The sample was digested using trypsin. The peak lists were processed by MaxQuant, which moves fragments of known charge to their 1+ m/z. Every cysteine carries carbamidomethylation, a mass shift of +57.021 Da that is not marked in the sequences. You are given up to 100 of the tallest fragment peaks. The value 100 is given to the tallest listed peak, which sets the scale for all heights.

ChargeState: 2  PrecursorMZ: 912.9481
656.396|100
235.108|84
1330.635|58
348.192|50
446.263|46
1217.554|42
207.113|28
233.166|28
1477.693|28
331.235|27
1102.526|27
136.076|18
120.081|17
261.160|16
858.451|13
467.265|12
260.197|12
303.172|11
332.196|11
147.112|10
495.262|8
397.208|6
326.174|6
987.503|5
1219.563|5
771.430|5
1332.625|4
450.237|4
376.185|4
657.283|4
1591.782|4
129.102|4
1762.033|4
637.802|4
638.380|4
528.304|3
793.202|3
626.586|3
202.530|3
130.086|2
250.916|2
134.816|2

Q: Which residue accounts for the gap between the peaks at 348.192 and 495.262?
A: They sit 147.070 apart, and that matches phenylalanine (F) (residue mass 147.068).

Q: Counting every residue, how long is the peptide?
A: Number of residues: 16.

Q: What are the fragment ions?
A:
* 147.112 = y1+ +K
* 260.197 = y2+ +L
* 331.235 = y3+ +A
* 446.263 = y4+ +D
* 656.396 = y6+ +PL
* 771.430 = y7+ +D
* 858.451 = y8+ +S
* 987.503 = y9+ +E
* 1102.526 = y10+ +D
* 1217.554 = y11+ +D
* 1330.635 = y12+ +L
* 1477.693 = y13+ +F
* 235.108 = b2+ +YA
* 348.192 = b3+ +L
* 495.262 = b4+ +F
* 129.102 = y1-H2O+
* 130.086 = y1-NH3+
* 638.380 = y6-H2O+
* 207.113 = a2+
* 467.265 = a4+
* 233.166 = int(LF-CO)
* 261.160 = int(LF)
* 326.174 = int(DPL)
* 332.196 = int(ALF)
* 376.185 = int(FLD)
* 397.208 = int(PLDA)
* 120.081 = Imm-F
* 136.076 = Imm-Y

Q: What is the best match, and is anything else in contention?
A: YALFLDDESDPLDALK
Confidence: 0.99

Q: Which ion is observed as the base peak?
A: At m/z 656.396: y6+, corresponding to the last 6 residues (PLDALK), charge 1+.